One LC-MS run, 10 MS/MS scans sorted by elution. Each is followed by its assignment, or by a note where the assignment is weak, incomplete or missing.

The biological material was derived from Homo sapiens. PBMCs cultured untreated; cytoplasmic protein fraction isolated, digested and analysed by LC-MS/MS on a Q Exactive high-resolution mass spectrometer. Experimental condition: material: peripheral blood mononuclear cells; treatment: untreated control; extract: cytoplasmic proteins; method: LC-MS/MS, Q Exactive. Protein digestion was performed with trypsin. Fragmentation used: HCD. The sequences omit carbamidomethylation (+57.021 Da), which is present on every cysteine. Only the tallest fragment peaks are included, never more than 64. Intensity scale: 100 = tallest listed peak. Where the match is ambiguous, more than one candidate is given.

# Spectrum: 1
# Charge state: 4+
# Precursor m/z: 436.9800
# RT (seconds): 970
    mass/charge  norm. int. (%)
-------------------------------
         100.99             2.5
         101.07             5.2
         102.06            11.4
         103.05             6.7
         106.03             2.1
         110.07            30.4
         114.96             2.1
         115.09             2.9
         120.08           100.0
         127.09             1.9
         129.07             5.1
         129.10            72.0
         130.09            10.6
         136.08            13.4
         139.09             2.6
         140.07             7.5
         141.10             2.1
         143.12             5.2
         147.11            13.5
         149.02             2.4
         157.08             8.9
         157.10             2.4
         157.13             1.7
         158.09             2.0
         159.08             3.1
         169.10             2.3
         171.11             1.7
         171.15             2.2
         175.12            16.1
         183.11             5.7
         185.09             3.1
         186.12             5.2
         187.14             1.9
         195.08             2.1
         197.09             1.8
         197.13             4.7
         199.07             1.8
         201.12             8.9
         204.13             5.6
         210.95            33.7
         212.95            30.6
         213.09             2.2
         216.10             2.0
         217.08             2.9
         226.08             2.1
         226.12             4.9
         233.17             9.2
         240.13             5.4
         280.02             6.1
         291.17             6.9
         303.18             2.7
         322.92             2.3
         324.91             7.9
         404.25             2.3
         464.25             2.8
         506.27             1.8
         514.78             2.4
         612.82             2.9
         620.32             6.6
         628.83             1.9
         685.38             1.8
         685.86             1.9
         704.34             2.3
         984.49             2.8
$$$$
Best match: FLNEQKNLHSEISGK at M+1
Est. probability: 70%
Other contenders: FLNEQ(deam)KNLHSEISGK 10%; FLN(deam)EQKNLHSEISGK 5%; FLNEQKN(deam)LHSEISGK 5%
Source protein: Desmoplakin (DSP, P15924)
Taxon: Homo sapiens
Labelled peaks for the first candidate: Imm-Q at 101.07, Imm-E at 102.06, Imm-H at 110.07, Imm-F at 120.08, y1-H2O at 129.10, y1-NH3 at 130.09, y1 at 147.11, y2-H2O at 186.12, y2 at 204.13, a2 at 233.17, y3 at 291.17, y4 at 404.25, y6 at 620.32

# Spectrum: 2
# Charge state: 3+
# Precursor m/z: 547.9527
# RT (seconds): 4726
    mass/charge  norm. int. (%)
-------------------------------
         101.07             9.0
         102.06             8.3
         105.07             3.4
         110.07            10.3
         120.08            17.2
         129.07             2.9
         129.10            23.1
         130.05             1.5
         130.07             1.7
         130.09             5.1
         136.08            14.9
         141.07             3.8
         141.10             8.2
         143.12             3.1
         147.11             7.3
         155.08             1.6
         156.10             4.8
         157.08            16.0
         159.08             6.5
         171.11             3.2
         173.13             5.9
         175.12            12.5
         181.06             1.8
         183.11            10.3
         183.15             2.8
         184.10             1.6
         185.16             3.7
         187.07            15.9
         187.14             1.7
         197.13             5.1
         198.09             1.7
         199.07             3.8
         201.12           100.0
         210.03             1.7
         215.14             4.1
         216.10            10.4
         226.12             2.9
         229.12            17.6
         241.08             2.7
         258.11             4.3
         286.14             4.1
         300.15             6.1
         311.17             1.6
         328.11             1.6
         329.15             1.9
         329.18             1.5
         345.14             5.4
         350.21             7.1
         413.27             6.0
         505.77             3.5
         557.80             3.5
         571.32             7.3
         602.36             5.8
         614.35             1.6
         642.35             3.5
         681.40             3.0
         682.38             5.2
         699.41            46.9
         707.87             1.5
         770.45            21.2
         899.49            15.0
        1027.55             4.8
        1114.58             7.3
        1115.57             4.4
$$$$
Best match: DLGELSQEAPGLREK
Est. probability: 99%
Molecular formula: C69H116N20O26
Source protein: Pleckstrin homology domain-containing family O member 2 (PLEKHO2, Q8TD55)
Taxon: Homo sapiens
Labelled peaks: Imm-Q at 101.07, Imm-E at 102.06, y1-H2O at 129.10, y1-NH3 at 130.09, LG-CO internal at 143.12, y1 at 147.11, PG internal at 155.08, GE-CO internal at 159.08, LG internal at 171.11, GE internal at 187.07, SQ-H2O internal at 198.09, a2 at 201.12, SQ internal at 216.10, APG internal at 226.12, b2 at 229.12, QE internal at 258.11, b3 at 286.14, LGE internal at 300.15, LSQ-H2O internal at 311.17, QEA internal at 329.15, LSQ internal at 329.18, SQE internal at 345.14, y6^2+ at 350.21, y9-NH3^2+ at 505.77, y10^2+ at 557.80, y5 at 602.36, y6-NH3 at 682.38, y6 at 699.41, y7 at 770.45, y8 at 899.49, y9 at 1027.55, y10 at 1114.58

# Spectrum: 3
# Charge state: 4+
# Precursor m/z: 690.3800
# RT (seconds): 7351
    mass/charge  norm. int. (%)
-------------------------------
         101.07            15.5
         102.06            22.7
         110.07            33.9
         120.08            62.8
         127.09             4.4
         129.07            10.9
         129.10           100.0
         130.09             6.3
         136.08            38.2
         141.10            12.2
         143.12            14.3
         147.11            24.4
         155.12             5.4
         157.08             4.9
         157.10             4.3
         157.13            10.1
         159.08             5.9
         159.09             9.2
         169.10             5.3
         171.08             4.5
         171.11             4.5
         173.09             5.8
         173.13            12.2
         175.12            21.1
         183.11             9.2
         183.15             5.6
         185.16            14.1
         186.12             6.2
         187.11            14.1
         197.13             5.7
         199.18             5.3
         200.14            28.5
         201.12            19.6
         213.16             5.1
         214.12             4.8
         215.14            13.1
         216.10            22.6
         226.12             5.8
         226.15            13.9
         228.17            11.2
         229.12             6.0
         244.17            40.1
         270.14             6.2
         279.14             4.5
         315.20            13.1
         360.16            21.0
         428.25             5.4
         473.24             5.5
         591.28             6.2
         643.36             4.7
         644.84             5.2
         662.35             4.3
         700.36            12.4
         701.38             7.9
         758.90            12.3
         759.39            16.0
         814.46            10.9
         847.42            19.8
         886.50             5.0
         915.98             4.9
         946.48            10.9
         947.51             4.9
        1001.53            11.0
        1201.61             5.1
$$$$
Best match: VKISTEVGITNVDLSTVDKDQSIAPK at M+1
Est. probability: 90%
Molecular formula: C119H205N31O43
Source protein: Dolichyl-diphosphooligosaccharide--protein glycosyltransferase subunit 2 (RPN2, P04844)
Taxon: Homo sapiens
Labelled peaks: Imm-Q at 101.07, Imm-E at 102.06, y1-H2O at 129.10, y1-NH3 at 130.09, y1 at 147.11, y2-H2O at 226.15, b2 at 228.17, y2 at 244.17, y3 at 315.20, y12^2+ at 644.84, y13^2+ at 701.38, y14^2+ at 758.90, y14^2+ iso1 at 759.39, b8 at 814.46, y8 at 886.50, y17^2+ at 915.98, y9 at 1001.53

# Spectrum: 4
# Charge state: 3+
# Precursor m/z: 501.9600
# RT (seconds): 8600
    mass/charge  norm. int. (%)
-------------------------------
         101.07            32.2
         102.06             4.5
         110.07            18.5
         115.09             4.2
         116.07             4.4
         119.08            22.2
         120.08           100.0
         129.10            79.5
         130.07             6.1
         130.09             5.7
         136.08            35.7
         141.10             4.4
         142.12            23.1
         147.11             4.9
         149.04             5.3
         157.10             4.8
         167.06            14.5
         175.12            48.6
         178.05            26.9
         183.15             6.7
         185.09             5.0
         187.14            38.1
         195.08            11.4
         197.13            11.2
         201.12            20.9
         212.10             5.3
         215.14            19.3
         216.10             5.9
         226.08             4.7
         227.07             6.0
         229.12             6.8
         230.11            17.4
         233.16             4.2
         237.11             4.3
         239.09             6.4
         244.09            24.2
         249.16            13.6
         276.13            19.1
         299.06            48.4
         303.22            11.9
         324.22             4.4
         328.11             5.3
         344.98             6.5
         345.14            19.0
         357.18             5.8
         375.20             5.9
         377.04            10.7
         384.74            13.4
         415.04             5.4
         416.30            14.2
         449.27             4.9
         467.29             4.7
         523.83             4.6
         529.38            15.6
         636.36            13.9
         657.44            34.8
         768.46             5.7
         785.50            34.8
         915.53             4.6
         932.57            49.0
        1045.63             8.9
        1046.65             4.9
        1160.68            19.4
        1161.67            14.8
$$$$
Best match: ITQDIFQQLLKR at M+1
Est. probability: 90%
Molecular formula: C68H115N19O19
Source protein: Methionine--tRNA ligase, cytoplasmic (MARS1, P56192)
Taxon: Homo sapiens
Labelled peaks: Imm-Q at 101.07, Imm-F at 120.08, y1 at 175.12, a2 at 187.14, b2-H2O at 197.13, DI-CO internal at 201.12, TQ-H2O internal at 212.10, b2 at 215.14, QD-CO internal at 216.10, DI internal at 229.12, TQ internal at 230.11, QD internal at 244.09, FQ internal at 276.13, y2 at 303.22, TQD internal at 345.14, QDI internal at 357.18, y6-NH3^2+ at 384.74, y3 at 416.30, y4 at 529.38, y10-NH3^2+ at 636.36, y5 at 657.44, y6 at 785.50, y7 at 932.57, y9 at 1160.68

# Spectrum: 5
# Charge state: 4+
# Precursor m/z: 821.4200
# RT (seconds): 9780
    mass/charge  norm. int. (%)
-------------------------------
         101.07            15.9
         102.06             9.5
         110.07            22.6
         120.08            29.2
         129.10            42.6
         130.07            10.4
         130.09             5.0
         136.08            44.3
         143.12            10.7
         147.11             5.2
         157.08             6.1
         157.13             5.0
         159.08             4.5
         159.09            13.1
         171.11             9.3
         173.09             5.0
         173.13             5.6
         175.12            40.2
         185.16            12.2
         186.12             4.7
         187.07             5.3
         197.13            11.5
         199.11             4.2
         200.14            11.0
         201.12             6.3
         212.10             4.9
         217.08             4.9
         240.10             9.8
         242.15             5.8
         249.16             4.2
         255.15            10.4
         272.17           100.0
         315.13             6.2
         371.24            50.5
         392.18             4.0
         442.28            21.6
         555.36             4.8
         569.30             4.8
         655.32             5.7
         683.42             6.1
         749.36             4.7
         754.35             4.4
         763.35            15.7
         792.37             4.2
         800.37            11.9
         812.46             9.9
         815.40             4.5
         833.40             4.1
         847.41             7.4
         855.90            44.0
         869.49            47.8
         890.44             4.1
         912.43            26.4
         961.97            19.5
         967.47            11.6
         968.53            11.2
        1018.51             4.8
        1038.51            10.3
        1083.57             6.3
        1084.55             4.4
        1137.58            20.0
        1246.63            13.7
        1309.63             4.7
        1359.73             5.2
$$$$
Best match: WTHSGREIAVGDSEGQIVIYDVGEQIAVPR at M+1
Est. probability: 90%
Molecular formula: C144H225N41O47
Source protein: Cytoplasmic dynein 1 intermediate chain 2 (DYNC1I2, Q13409)
Taxon: Homo sapiens
Labelled peaks: Imm-Q at 101.07, Imm-E at 102.06, Imm-H at 110.07, Imm-Y at 136.08, AV-CO internal at 143.12, EG-CO internal at 159.08, Imm-W at 159.09, AV internal at 171.11, y1 at 175.12, y3^2+ at 186.12, EG internal at 187.07, VP internal at 197.13, SE internal at 217.08, QI internal at 242.15, y2-NH3 at 255.15, y2 at 272.17, EGQ internal at 315.13, y3 at 371.24, IYD internal at 392.18, y4 at 442.28, y5 at 555.36, b10^2+ at 569.30, b12^2+ at 655.32, y6 at 683.42, b14-H2O^2+ at 754.35, b14^2+ at 763.35, y7 at 812.46, b16^2+ at 855.90, y8 at 869.49, b17^2+ at 912.43, b18^2+ at 961.97, b8 at 967.47, b19^2+ at 1018.51, b9 at 1038.51, y10 at 1083.57, b10 at 1137.58, y11 at 1246.63, b12 at 1309.63, y12 at 1359.73

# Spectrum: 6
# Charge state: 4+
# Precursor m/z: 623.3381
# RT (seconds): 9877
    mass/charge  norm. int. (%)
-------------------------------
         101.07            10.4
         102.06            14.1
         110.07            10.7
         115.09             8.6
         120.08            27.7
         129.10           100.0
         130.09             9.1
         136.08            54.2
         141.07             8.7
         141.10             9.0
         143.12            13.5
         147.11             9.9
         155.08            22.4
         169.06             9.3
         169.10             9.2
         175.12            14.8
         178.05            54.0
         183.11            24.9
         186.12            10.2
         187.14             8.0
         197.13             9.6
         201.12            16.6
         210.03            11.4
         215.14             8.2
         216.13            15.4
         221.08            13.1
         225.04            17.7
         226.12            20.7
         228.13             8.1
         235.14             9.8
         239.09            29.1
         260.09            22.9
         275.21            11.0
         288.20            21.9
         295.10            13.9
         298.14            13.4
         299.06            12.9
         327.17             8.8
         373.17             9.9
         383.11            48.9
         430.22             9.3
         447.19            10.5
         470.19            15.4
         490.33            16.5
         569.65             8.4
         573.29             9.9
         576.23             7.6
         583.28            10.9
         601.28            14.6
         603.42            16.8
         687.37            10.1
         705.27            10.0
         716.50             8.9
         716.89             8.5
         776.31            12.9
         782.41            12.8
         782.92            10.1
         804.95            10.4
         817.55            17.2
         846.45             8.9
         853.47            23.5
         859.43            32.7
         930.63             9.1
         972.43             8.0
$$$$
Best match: EVSDGIIAPGYEEEALTILSKKK
Est. probability: 90%
Molecular formula: C111H184N26O38
Source protein: Bifunctional purine biosynthesis protein ATIC (ATIC, P31939)
Taxon: Homo sapiens
Labelled peaks: a1 at 102.06, y1-H2O at 129.10, y1-NH3 at 130.09, Imm-Y at 136.08, y1 at 147.11, a2 at 201.12, APG internal at 226.12, SDG internal at 260.09, y2 at 275.21, b3-H2O at 298.14, SDGI internal at 373.17, PGYE internal at 447.19, b5-H2O at 470.19, y4 at 490.33, a6 at 573.29, PGYEE internal at 576.23, b6-H2O at 583.28, b6 at 601.28, y5 at 603.42, PGYEEE internal at 705.27, y6 at 716.50, y14^2+ at 804.95, y7 at 817.55, y15^2+ at 853.47, y8 at 930.63

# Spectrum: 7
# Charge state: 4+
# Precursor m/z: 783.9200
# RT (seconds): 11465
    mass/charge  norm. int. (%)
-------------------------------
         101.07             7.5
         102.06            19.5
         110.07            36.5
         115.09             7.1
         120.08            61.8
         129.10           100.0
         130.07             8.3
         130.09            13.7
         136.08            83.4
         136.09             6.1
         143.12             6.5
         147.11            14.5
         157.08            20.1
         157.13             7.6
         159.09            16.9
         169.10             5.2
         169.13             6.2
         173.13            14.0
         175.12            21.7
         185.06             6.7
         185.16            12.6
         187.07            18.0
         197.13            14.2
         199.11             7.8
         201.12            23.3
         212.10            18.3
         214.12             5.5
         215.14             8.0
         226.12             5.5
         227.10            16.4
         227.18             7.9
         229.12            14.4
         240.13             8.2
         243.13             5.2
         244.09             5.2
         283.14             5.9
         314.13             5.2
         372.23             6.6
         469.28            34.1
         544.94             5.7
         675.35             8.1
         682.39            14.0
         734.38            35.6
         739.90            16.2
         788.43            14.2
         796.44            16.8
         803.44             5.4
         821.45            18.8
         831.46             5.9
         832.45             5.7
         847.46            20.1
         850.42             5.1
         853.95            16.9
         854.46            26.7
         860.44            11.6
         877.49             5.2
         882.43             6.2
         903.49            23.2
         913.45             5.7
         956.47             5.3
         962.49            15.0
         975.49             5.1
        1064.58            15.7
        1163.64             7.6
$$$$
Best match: KTPESFLGPN(deam)AALVDLDSLVSRPGPTPPGAK
Est. probability: 85%
Molecular formula: C140H226N36O45
Source protein: Epsin-1 (EPN1, Q9Y6I3)
Taxon: Homo sapiens
Labelled peaks: Imm-E at 102.06, Imm-F at 120.08, y1-H2O at 129.10, y1-NH3 at 130.09, y1 at 147.11, y2-NH3 at 201.12, PGA internal at 226.12, PES internal at 314.13, y4 at 372.23, y5 at 469.28, y14^2+ at 682.39, y15^2+ at 739.90, y16^2+ at 796.44, b7 at 803.44, y9 at 821.45, a8 at 832.45, y17^2+ at 853.95, b8 at 860.44, y18^2+ at 903.49, y11 at 1064.58, y12 at 1163.64
Probably co-isolated: ELRFEIGEGENLDLPYGLER, charge 3, m/z 783.73; its peaks: y1 at 175.12, b2 at 243.13, b5 at 675.35, y6 at 734.38, b6 at 788.43, y7 at 847.46, y8 at 962.49

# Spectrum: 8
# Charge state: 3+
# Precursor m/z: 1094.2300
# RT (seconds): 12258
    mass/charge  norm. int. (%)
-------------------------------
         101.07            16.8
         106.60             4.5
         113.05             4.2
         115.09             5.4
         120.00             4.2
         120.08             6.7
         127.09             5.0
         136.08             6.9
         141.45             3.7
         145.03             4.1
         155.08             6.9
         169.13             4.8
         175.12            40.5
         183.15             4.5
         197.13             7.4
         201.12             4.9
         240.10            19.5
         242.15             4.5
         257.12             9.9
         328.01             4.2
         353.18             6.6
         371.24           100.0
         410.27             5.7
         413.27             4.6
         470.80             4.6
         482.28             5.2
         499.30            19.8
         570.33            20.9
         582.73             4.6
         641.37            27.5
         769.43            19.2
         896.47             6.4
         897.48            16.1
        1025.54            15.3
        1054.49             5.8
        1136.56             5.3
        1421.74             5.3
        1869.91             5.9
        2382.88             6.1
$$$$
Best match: GPLGLTDLELAQQLQQEEYQQQQAAQPVR at M+1
Est. probability: 85%
Molecular formula: C141H227N41O49
Source protein: Ubiquitin carboxyl-terminal hydrolase MINDY-1 (MINDY1, Q8N5J2)
Taxon: Homo sapiens
Labelled peaks: Imm-Q at 101.07, a2 at 127.09, Imm-Y at 136.08, b2 at 155.08, PV-CO internal at 169.13, y1 at 175.12, PV internal at 197.13, QL internal at 242.15, QQ internal at 257.12, y3 at 371.24, y4-NH3 at 482.28, y4 at 499.30, y5 at 570.33, y6 at 641.37, y7 at 769.43, b9 at 896.47, y8 at 897.48, y9 at 1025.54, y10-NH3 at 1136.56

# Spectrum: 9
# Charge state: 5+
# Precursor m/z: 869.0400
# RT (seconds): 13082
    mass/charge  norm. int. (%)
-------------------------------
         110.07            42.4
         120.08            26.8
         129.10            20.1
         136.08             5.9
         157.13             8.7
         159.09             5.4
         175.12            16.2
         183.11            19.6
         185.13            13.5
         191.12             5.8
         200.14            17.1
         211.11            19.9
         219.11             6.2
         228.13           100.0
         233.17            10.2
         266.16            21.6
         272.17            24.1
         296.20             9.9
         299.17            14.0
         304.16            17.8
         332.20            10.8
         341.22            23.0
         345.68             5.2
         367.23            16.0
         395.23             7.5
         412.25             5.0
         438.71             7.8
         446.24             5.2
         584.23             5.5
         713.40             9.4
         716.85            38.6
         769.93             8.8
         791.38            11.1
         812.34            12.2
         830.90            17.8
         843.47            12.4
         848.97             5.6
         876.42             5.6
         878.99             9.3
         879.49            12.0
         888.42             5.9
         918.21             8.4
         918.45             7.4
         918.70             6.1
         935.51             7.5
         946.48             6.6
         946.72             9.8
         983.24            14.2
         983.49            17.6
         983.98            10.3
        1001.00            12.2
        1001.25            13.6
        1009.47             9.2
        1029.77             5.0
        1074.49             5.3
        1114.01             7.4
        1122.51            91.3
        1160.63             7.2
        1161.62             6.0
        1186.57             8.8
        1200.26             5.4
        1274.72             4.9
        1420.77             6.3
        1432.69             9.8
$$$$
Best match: LNLAFIAN(deam)LFNRYPALHKPENQDIDWGALEGETREER
Est. probability: 40%
Other contenders: LNLAFIANLFN(deam)RYPALHKPENQDIDWGALEGETREER 40%; LNLAFIANLFNRYPALHKPENQDIDWGALEGETREER at M+1 10%
Source protein: Plastin-2 (LCP1, P13796)
Taxon: Homo sapiens
Labelled peaks for the first candidate: Imm-H at 110.07, Imm-F at 120.08, Imm-Y at 136.08, LA-CO internal at 157.13, Imm-W at 159.09, y1 at 175.12, LA internal at 185.13, AF-CO internal at 191.12, a2 at 200.14, b2-NH3 at 211.11, AF internal at 219.11, b2 at 228.13, HK internal at 266.16, NLA internal at 299.17, y2 at 304.16, LAF internal at 332.20, b3 at 341.22, y5^2+ at 345.68, b4-NH3 at 395.23, b4 at 412.25, y7^2+ at 438.71, NLAF internal at 446.24, PENQD internal at 584.23, y12^2+ at 716.85, y20^3+ at 791.38, y14^2+ at 830.90, y7 at 876.42, y15^2+ at 888.42, y17^2+ at 1009.47, y19-NH3^2+ at 1114.01, y19^2+ at 1122.51, y20^2+ at 1186.57, y30^3+ at 1200.26, y12 at 1432.69

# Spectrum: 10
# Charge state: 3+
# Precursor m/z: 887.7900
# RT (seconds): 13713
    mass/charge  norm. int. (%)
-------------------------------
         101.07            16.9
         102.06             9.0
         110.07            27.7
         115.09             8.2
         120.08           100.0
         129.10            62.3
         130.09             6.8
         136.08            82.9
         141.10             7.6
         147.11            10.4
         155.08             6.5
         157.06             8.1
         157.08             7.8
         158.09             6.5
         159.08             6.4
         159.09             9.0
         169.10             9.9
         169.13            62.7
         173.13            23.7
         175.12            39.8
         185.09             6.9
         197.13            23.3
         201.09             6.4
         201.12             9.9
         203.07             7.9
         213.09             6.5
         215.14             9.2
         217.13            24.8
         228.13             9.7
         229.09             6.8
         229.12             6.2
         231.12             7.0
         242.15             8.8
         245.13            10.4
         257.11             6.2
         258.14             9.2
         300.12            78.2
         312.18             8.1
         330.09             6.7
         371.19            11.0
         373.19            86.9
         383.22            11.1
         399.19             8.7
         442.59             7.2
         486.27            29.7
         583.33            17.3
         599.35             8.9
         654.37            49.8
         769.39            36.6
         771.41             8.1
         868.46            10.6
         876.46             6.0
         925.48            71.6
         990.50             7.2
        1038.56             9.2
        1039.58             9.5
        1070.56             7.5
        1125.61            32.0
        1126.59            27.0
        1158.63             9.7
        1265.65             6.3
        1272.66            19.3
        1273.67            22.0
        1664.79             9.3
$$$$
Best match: SDPVPFQIINNYFSIGVDASIAHR at M+1
Est. probability: 85%
Molecular formula: C121H182N32O36
Source protein: Diacylglycerol kinase alpha (DGKA, P23743)
Taxon: Homo sapiens
Labelled peaks: Imm-Q at 101.07, Imm-H at 110.07, Imm-F at 120.08, Imm-Y at 136.08, y1-NH3 at 158.09, AS internal at 159.08, PV-CO internal at 169.13, SI-CO internal at 173.13, y1 at 175.12, DP-CO internal at 185.09, PV internal at 197.13, SI internal at 201.12, b2 at 203.07, DP internal at 213.09, PF-CO internal at 217.13, IN internal at 228.13, NN internal at 229.09, QI internal at 242.15, PF internal at 245.13, SIG internal at 258.14, b3 at 300.12, y2 at 312.18, a4 at 371.19, PFQ internal at 373.19, y3 at 383.22, b4 at 399.19, PFQI internal at 486.27, y5 at 583.33, y6 at 654.37, y7 at 769.39, y8 at 868.46, y9 at 925.48, y10 at 1038.56, y11 at 1125.61, y12 at 1272.66, y12 iso1 at 1273.67